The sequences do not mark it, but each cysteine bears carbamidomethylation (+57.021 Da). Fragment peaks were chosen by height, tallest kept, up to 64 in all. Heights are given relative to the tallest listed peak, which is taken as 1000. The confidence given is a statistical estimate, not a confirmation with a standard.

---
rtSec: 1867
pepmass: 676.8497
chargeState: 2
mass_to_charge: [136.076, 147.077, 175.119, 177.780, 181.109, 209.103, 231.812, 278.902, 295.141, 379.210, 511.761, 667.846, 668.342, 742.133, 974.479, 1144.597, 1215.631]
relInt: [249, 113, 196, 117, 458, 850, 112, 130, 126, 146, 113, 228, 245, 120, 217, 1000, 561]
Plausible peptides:
* HAGLEQSENVLR - 0.90
Molecular formula: C56H93N19O20
Precursor mass error: +0.3 ppm
Intensity explained: 78%
Backbone bonds with an ion: 4 of 11
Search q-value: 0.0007
Protein match: DNA, SC001 (AO090001000325, Q2UNK7)
Observed mass: 1351.685 Da
Residues whose order the peaks leave open: G3-L4, E5-L11
Peaks accounted for: 175.119: y1, 181.109: a2, 209.103: b2, 379.210: b4, 667.846: p-H2O²⁺, 668.342: p-NH3²⁺, 974.479: y8, 1144.597: y10, 1215.631: y11

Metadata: The study covers Lathyrus oleraceus and Aspergillus oryzae RIB40. The study asks how spore inoculum size affects solid-state fermentation of whole yellow pea by Aspergillus oryzae, grown for 7 days. Aqueous extracts of colonized peas from different inoculum sizes were compared by secretome proteomics, alongside enzyme assays, colonization, biomass loss and sporulation. The sample: material: aqueous extract of colonized pea; time: 7 days; medium: whole yellow pea (solid-state fermentation). Digestion: trypsin. The experiment used Orbitrap Exploris 480 as its mass spectrometer.